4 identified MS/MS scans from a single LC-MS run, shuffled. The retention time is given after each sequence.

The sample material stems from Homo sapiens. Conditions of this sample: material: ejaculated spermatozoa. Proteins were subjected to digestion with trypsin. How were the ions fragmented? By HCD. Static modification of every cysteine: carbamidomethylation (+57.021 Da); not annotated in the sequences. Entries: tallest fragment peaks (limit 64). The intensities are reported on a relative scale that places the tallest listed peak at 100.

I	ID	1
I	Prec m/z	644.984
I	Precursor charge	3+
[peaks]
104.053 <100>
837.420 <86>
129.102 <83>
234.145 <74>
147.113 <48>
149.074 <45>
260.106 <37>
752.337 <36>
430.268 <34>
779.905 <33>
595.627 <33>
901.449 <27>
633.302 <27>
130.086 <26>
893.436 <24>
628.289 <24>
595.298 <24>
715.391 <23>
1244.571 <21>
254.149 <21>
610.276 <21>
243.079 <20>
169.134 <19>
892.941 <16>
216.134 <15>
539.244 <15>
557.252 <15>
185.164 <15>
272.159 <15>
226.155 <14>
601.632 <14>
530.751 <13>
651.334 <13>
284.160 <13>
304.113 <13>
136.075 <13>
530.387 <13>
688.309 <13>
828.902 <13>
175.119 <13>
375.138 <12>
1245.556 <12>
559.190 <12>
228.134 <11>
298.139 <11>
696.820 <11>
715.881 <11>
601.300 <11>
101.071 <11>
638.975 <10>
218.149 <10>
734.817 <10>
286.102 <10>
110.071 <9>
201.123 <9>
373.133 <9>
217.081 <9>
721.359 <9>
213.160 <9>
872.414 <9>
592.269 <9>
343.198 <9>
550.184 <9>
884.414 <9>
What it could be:
- MQDEKLRDETEQPVSK (high, 99%)
Explained peaks: 101.07 imm. Q, 104.05 imm. M, 129.10 y1-18, 130.09 y1-17, 147.11 y1, 216.13 y2-18, 234.15 y2, 243.08 b2-17, 260.11 b2, 284.16 internal PVS, 373.13 internal QDE, 375.14 b3, 430.27 y4, 601.30 y15^3, 601.63 y15^3 13C, 638.98 prec-18^3, 651.33 y11^2, 688.31 b11^2, 715.39 y12^2, 752.34 b12^2, 779.91 y13^2, 828.90 y14-17^2, 837.42 y14^2, 884.41 b7-17, 892.94 y15-17^2, 893.44 y15-17^2 13C, 901.45 b7
RT: 57.3 min

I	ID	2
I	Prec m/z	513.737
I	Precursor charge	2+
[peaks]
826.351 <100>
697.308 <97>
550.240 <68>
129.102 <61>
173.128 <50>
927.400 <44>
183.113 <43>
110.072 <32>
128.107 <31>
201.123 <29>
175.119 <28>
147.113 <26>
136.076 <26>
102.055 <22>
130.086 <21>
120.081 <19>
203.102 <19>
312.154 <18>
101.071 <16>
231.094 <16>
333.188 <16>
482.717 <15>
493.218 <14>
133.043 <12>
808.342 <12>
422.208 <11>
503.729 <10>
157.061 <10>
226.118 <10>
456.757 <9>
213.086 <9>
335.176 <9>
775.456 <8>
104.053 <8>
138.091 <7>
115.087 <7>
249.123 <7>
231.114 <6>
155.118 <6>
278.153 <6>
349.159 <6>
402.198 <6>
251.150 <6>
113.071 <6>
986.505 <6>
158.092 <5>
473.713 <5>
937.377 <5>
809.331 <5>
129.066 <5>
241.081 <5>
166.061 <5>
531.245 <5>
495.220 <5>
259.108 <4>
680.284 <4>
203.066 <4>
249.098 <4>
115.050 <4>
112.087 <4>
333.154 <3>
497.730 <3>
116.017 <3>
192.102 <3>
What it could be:
- VTEFGCGTR (high, 99%)
Explained peaks: 102.06 imm. E, 112.09 imm. R-17, 120.08 imm. F, 133.04 imm. C(cam), 158.09 y1-17, 173.13 a2, 175.12 y1, 183.11 b2-18, 201.12 b2, 312.15 b3-18, 333.19 y3, 349.16 y6^2, 493.22 y4, 550.24 y5, 680.28 y6-17, 697.31 y6, 808.34 y7-18, 809.33 y7-17, 826.35 y7, 927.40 y8
RT: 55.9 min

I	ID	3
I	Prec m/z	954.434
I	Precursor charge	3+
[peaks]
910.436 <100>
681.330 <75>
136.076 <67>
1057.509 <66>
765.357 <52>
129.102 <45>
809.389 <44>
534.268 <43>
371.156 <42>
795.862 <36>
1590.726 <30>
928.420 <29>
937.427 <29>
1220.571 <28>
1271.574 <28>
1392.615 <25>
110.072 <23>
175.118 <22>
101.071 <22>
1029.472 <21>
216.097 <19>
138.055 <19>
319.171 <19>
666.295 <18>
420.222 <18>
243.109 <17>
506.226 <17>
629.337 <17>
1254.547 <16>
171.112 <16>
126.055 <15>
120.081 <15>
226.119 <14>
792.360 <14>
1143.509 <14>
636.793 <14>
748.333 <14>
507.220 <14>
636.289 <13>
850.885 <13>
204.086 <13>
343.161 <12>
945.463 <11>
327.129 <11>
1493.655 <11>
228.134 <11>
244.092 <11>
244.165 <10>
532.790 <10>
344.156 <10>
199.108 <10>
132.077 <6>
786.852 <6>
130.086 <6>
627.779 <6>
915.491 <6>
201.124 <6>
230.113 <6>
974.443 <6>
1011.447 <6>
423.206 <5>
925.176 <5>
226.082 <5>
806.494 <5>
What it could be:
- KYMNEVYTNQPTGDYFTQFNTGSR (high, 99%)
Explained peaks: 101.07 imm. Q, 120.08 imm. F, 136.08 imm. Y, 171.11 internal PT-28, 175.12 y1, 199.11 internal PT, 216.10 internal TN, 226.08 internal NE-18, 226.12 internal QP, 230.11 internal TQ, 243.11 internal NQ, 244.09 internal NE, 319.17 y3, 343.16 internal NEV, 344.16 internal TNQ, 371.16 internal PTGD, 420.22 y4, 423.21 b3, 506.23 b8-18^2, 507.22 internal YTNQ, 534.27 y5, 627.78 b10-17^2, 636.29 b10^2, 636.79 b10^2 13C, 666.30 b5, 681.33 y6, 748.33 b6-17, 765.36 b6, 786.85 y14-18^2, 792.36 y7-17, 795.86 y14^2, 809.39 y7, 850.89 y15-18^2, 910.44 y8, 928.42 b7, 1011.45 b8-18, 1029.47 b8, 1057.51 y9, 1143.51 b9, 1220.57 y10, 1254.55 b10-17, 1271.57 b10, 1392.62 y12, 1493.66 y13, 1590.73 y14
RT: 171.8 min

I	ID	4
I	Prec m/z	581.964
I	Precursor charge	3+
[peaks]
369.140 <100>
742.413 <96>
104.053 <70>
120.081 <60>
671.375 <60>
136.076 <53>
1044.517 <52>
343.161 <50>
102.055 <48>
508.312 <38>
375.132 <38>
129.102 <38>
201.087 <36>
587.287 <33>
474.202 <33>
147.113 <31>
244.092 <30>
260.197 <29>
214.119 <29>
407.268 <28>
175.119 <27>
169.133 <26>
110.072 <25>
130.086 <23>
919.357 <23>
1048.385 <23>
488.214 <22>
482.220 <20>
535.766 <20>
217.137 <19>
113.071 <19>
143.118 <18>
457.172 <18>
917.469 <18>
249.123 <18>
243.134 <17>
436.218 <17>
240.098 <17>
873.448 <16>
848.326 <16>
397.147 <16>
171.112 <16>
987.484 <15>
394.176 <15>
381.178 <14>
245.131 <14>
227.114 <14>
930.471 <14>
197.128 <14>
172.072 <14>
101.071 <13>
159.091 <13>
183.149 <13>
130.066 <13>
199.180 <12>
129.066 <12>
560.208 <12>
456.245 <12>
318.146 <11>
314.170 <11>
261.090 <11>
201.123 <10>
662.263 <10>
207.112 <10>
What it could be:
- VNEMIIGGGMAYTFLK (high, 99%)
Explained peaks: 102.06 imm. E, 104.05 imm. M, 120.08 imm. F, 129.10 y1-18, 130.09 y1-17, 136.08 imm. Y, 143.12 internal IG-28, 147.11 y1, 171.11 internal IG, 172.07 internal GGG, 214.12 b2, 217.14 internal MI-28, 244.09 internal NE, 245.13 internal MI, 249.12 internal TF, 260.20 y2, 261.09 internal EM, 343.16 b3, 375.13 internal NEM, 407.27 y3, 457.17 b4-17, 474.20 b4, 488.21 internal NEMI, 508.31 y4, 587.29 b5, 671.38 y5, 742.41 y6, 873.45 y7, 930.47 y8, 987.48 y9, 1044.52 y10
RT: 224.3 min